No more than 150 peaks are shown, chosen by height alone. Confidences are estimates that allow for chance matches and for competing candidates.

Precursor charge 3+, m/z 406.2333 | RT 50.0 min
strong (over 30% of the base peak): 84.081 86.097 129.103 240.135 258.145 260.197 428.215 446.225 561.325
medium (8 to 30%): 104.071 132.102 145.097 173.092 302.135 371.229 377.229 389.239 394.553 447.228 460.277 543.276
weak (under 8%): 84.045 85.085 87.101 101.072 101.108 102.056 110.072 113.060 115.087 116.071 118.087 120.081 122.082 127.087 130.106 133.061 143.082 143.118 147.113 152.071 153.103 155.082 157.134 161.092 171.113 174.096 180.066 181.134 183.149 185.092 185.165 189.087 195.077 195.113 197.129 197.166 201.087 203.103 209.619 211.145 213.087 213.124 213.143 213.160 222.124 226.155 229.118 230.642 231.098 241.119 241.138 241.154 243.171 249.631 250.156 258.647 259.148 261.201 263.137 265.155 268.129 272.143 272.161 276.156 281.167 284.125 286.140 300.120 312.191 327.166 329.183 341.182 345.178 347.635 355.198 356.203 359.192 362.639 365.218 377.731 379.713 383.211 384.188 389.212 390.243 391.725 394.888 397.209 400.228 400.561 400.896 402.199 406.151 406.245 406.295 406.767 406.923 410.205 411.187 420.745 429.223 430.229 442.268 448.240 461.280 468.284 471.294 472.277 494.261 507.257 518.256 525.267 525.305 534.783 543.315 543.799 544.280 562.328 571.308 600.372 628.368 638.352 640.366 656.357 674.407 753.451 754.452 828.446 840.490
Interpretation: KETSPLTAEKL
Match confidence: 0.99
Elemental formula: C53H93N13O19
Calculated monoisotopic mass: 1215.6711 Da
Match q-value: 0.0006
Neutral mass: 1215.678 Da
Matched peaks: 132.102 = y1 +L, 260.197 = y2 +K, 389.239 = y3 +E, 460.277 = y4 +A, 230.642 = y4^2, 561.325 = y5 +T, 281.167 = y5^2, 674.407 = y6 +L, 258.145 = b2 +KE, 359.192 = b3 +T, 446.225 = b4 +S, 543.276 = b5 +P, 272.143 = b5^2, 656.357 = b6 +L, 828.446 = b8 +TA, 243.171 = y2-17, 371.229 = y3-18, 442.268 = y4-18, 543.315 = y5-18, 272.161 = y5-18^2, 753.451 = y7-18, 377.229 = y7-18^2, 840.490 = y8-18, 420.745 = y8-18^2, 240.135 = b2-18, 241.119 = b2-17, 341.182 = b3-18, 428.215 = b4-18, 525.267 = b5-18, 263.137 = b5-18^2, 638.352 = b6-18, 534.783 = b10-17^2, 101.108 = a1, 628.368 = a6, 400.228 = prec-18^3, 145.097 = internal TA-28, 155.082 = internal TA-18, 161.092 = internal TS-28, 173.092 = internal TA, 183.149 = internal PL-28, 185.092 = internal SP, 189.087 = internal TS, 201.087 = internal AE, 203.103 = internal ET-28, 211.145 = internal PL, 213.087 = internal ET-18, 231.098 = internal ET, 268.129 = internal TSP-18, 284.125 = internal TAE-18, 286.140 = internal TSP, 302.135 = internal TAE, 312.191 = internal PLT, 329.183 = internal AEK, 430.229 = internal TAEK, 640.366 = internal PLTAEK, 84.045 = imm E-18, 84.081 = imm K-17, 86.097 = imm L/I, 102.056 = imm E, 85.085 = imm K-17 isotope, 87.101 = imm L/I isotope, 174.096 = internal TA isotope, 241.138 = b2-18 isotope, 259.148 = b2 isotope, 261.201 = y2 isotope, 377.731 = y7-18^2 isotope, 390.243 = y3 isotope, 400.561 = prec-18^3 isotope, 400.896 = prec-18^3 2nd isotope, 447.228 = b4 isotope, 461.280 = y4 isotope, 544.280 = b5 isotope, 562.328 = y5 isotope, 754.452 = y7-18 isotope

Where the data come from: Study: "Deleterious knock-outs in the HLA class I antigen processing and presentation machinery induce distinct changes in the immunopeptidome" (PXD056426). Sample from Homo sapiens. Conditions of this sample: strain: HAP1; material: cultured cells; extract: HLA class I immunopeptides (W6/32 immunoprecipitation). Peptides analyzed as is, no protease digest. Data were collected with HCD fragmentation on Q Exactive HF.